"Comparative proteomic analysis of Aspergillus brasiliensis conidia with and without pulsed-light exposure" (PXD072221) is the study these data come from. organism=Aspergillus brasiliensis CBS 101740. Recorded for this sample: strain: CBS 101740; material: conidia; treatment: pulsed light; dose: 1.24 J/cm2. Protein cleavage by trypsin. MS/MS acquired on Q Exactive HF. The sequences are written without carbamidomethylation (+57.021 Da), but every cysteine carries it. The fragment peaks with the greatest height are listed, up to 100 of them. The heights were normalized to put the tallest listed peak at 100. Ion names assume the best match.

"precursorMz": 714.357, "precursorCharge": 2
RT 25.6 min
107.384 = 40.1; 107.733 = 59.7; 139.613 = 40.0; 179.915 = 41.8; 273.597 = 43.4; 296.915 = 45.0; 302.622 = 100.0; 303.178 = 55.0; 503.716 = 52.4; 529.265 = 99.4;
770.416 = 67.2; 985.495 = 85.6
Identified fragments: [(529.265, "y4"), (985.495, "y9"), (770.416, "y7"), (303.178, "y2")]
Proposed peptide: QWQSQAAVPEQR, 90%
Modified residues: none
Calculated monoisotopic mass: 1426.6953 Da
Matched intensity: 42%
Bond coverage: 4 of 11
Protein's organism: Aspergillus brasiliensis
Neutral mass: 1426.699 Da